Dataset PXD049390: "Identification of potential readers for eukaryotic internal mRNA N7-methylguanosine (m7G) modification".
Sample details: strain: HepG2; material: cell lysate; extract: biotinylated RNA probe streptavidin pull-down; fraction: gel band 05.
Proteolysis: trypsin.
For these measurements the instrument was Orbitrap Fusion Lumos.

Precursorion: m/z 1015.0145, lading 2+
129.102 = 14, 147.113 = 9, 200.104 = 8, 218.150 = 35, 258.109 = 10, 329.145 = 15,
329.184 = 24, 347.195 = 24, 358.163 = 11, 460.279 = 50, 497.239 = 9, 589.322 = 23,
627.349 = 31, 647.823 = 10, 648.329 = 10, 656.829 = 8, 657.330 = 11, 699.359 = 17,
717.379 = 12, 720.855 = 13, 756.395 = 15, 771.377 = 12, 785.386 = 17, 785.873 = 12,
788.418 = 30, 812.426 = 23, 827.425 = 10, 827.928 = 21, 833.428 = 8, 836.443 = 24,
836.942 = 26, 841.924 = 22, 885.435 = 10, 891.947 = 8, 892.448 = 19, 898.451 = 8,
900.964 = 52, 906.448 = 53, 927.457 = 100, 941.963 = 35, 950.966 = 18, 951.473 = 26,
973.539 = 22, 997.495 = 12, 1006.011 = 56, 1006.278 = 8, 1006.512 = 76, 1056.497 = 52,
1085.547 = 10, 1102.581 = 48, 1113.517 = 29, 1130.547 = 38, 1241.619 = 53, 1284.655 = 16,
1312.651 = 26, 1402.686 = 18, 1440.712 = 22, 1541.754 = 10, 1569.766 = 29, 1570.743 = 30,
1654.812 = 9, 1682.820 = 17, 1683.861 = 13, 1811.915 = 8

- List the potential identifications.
  LDELRGQDEGKAQELEAK
Assignment confidence: 0.99
Alternative assignments: none

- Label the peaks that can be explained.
  b8 (927.457), precursor-NH3++ (1006.512), precursor-H2O++ (1006.011), b16++ (906.448), b11 (1241.619), b9 (1056.497), y16++ (900.964), y4 (460.279), y10 (1102.581), y2 (218.150), b17++ (941.963), b5 (627.349), y7 (788.418), b10 (1113.517), b14 (1569.766), y15++ isotope (836.942), b12 (1312.651), y3-H2O (329.184), y3 (347.195), y15++ (836.443), b7 (812.426), y5 (589.322), b13 (1440.712), y9 (973.539), b15++ (841.924), y15-NH3++ (827.928), y16-NH3++ (892.448), y13 (1402.686), y6-H2O (699.359), b15 (1682.820), b14++ (785.386), a12 (1284.655), internal-AQE (329.145), y1-H2O (129.102), b13++ (720.855), y6 (717.379), b12++ isotope (657.330), b3 (358.163), b12-H2O++ isotope (648.329), y14-NH3 (1541.754), y10-NH3 (1085.547), b12-H2O++ (647.823), y15-H2O++ (827.425), internal-QE (258.109), y1 (147.113), b12++ (656.829), y16-H2O++ (891.947), internal-AQ (200.104)